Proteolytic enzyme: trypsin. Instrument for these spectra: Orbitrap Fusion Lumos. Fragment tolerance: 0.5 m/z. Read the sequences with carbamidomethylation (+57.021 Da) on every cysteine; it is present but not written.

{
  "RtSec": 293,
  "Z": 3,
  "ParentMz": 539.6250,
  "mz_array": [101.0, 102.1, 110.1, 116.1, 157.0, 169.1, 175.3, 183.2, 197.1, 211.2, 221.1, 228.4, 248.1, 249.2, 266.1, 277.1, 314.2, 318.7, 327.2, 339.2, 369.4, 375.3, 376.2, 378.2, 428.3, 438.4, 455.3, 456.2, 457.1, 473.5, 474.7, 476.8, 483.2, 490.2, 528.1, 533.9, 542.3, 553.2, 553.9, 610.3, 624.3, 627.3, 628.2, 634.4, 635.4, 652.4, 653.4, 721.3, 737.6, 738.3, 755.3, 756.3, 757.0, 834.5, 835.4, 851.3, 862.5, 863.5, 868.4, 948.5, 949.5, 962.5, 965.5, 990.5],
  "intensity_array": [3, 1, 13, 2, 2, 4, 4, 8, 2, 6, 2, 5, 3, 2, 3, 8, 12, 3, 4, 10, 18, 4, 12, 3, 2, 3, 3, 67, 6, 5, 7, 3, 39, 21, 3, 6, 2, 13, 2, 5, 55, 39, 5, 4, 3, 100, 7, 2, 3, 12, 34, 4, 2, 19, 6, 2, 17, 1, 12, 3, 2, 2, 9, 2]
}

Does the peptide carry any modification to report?
No modifications to list.

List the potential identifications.
RGLEPVPIQHNGGSR (0.99)

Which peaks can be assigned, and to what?
- H immonium, 110.1
- y1-18, 157.0
- b5(2+), 277.1
- y6(2+), 314.2
- b3, 327.2
- y7-18(2+), 369.4
- b7(2+), 375.3
- y4, 376.2
- y7(2+), 378.2
- b4, 456.2
- b4 M+1, 457.1
- y9(2+), 483.2
- y5, 490.2
- b5, 553.2
- y6-17, 610.3
- a6, 624.3
- y6, 627.3
- y6 M+1, 628.2
- b6-18, 634.4
- b6, 652.4
- b6 M+1, 653.4
- y7-17, 738.3
- y7, 755.3
- y7 M+1, 756.3
- a8, 834.5
- b8, 862.5
- b8 M+1, 863.5
- y8, 868.4
- y9, 965.5
- b9, 990.5

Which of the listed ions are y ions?
y4, y5, y6, y7, y8 and y9.

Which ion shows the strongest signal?
The ion b6 gives the peak at m/z 652.4; it corresponds to the first 6 residues (RGLEPV), charge 1+.